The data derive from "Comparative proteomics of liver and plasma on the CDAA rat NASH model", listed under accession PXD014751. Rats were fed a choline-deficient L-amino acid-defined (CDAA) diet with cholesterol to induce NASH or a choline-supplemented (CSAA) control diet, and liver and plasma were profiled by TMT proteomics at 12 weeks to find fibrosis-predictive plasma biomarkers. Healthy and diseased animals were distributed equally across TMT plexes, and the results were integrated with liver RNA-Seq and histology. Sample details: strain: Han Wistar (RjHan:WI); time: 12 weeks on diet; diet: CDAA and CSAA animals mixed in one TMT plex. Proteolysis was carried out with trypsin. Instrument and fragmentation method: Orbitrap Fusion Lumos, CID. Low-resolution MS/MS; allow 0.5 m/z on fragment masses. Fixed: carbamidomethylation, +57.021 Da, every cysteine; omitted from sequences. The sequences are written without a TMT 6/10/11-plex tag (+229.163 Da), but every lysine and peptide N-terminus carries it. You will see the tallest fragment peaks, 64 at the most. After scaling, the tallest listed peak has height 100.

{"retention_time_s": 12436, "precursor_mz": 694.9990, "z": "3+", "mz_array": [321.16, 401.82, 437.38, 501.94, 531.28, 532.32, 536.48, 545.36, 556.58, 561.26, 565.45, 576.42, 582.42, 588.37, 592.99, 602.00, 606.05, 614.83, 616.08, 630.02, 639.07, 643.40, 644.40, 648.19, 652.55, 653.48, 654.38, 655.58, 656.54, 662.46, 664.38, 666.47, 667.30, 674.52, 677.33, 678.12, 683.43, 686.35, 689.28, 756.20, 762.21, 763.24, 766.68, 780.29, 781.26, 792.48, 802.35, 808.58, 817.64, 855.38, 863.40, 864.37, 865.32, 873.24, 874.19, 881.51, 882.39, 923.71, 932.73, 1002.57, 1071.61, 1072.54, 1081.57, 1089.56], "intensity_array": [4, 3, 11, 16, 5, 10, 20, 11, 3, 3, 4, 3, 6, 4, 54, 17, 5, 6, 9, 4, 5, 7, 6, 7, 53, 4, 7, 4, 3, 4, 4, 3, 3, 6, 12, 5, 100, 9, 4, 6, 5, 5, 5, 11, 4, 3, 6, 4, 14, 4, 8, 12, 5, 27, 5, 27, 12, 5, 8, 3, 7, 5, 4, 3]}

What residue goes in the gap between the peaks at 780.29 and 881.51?
Gap of 101.22 observed, consistent with residue mass 101.05 for threonine (T).

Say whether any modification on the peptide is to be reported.
No, nothing to report.

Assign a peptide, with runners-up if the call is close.
SGLSDLAESLTNDTETNS, very high

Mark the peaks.
y3	321.16
y7	780.29
y8	881.51
y10	1081.57
b6	802.35
b7++	437.38
b8	1002.57
b8++	501.94
b9	1089.56
b9++	545.36
b10++	602.00
b11++	652.55
b14++	817.64
b16++	932.73
y6-H2O	648.19
y7-H2O	762.21
y8-NH3	864.37
b9-H2O++	536.48
b10-H2O++	592.99
y7 isotope	781.26
y8-NH3 isotope	865.32
y8 isotope	882.39

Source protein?
THO complex subunit 1 (Thoc1, P59924), residues 318 to 335.

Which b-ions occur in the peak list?
b6, b7, b8, b9, b10, b11, b14 and b16.

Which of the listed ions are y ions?
y3, y7, y8 and y10.